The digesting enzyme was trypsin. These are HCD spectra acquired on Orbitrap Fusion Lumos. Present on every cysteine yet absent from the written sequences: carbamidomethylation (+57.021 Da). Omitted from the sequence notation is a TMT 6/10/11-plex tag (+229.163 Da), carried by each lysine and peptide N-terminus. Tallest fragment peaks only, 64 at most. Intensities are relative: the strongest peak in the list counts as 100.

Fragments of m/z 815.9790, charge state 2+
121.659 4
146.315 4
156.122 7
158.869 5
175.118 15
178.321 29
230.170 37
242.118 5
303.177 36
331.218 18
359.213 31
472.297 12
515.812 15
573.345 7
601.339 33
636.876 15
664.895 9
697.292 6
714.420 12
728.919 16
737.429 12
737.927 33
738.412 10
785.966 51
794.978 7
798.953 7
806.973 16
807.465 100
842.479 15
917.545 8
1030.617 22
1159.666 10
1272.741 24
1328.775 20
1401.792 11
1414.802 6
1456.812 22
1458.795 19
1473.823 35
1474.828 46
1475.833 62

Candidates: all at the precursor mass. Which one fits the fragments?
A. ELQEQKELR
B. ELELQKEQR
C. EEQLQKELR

The answer is B, ELELQKEQR. Matched b and y fragment ions: 7 for A, 16 for B and 5 for C.

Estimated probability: 0.99
Assignments: y1 at 175.118, cleaved tag at 230.170, y2 at 303.177, a1 at 331.218, b1 at 359.213, b2 at 472.297, y6++ at 515.812, a3 at 573.345, b3 at 601.339, y8++ at 636.876, b7++ at 664.895, b4 at 714.420, b8++ at 728.919, parent-H2O++ at 806.973, parent-NH3++ at 807.465, b5 at 842.479, y5 at 917.545, y6 at 1030.617, y7 at 1159.666, y8 at 1272.741, b7 at 1328.775